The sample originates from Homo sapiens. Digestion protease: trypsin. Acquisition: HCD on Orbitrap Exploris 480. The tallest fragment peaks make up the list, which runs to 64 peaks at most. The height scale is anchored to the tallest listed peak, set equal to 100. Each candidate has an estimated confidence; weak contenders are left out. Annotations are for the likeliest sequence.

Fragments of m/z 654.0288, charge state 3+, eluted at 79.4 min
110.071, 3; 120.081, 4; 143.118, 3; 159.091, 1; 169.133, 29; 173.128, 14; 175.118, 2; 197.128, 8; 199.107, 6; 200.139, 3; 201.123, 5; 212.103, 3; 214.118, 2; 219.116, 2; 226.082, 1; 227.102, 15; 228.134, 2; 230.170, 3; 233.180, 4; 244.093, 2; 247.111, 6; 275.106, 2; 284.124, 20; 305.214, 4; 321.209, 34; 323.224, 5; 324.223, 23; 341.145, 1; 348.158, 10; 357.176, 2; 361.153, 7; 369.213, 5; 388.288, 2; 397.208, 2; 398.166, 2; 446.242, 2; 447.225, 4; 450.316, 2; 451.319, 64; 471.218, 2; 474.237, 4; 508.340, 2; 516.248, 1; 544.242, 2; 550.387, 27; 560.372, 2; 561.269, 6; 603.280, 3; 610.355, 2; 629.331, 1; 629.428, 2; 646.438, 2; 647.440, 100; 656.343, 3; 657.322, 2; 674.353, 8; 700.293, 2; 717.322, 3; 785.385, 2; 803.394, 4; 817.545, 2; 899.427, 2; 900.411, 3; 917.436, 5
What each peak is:
169.133	int(PV-28)
173.128	a2
197.128	int(PV)
199.107	int(PE-28)
200.139	int(NI-28)
201.123	b2
212.103	int(NP)
214.118	int(VN)
219.116	int(VM[Oxidation]-28)
226.082	int(EN-18)
227.102	int(PE)
228.134	int(NI)
244.093	int(EN)
247.111	int(VM[Oxidation])
284.124	int(PEG)
305.214	tag ion
324.223	y3^2
341.145	int(ENP)
348.158	b3
357.176	int(NIE)
361.153	int(M[Oxidation]VN)
397.208	int(PEGI)
398.166	int(NPEG)
447.225	b4
451.319	y1
471.218	int(NIEN)
474.237	int(M[Oxidation]VNI)
544.242	b5-17
550.387	y2
561.269	b5
610.355	b6-64
629.428	y3-18
647.440	y3
656.343	b6-18
657.322	b6-17
674.353	b6
785.385	b7-18
803.394	b7
817.545	y5
899.427	b8-18
900.411	b8-17
917.436	b8
Suggested sequence: TVM[Oxidation]VNIENPEGIPVK[TMTpro] (confidence 0.99)
Molecular formula: C80[13C]7H147N19[15N]2O27S
Share of listed intensity explained: 82%
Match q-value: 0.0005
Protein: Complement C3 (C3, P01024)
Position in protein: 162-176
Taxon: Homo sapiens